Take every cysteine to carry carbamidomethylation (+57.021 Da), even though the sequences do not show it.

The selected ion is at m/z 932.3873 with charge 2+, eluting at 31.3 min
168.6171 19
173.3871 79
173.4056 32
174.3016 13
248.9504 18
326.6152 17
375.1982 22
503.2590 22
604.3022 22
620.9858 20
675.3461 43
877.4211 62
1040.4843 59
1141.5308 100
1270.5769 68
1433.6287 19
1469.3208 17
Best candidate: EGEDYETYW(ox)ATQAER
Est. probability: 0.90
Also possible: none
Modifications: oxidation on W9
Monoisotopic mass: 1862.7595 Da
Precursor error: +0.3 ppm
Bond coverage: 9 of 14
Source protein: Acetate--CoA ligase (acsA2, A0A0D8FRT3)
Location: 38-52
Organism: Ferrimicrobium acidiphilum
Precursor neutral mass: 1862.760 Da
Peak assignments:
  375.1982 y3
  503.2590 y4
  604.3022 y5
  675.3461 y6
  877.4211 y7
  1040.4843 y8
  1141.5308 y9
  1270.5769 y10
  1433.6287 y11

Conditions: Sample organism: Ferrimicrobium acidiphilum DSM 19497. Sample conditions: run type: fraction series; strain: DSM 19497; material: cells; fraction: basic reverse phase fraction 03. Proteins were cut into peptides with trypsin. Measured on Orbitrap Fusion (HCD).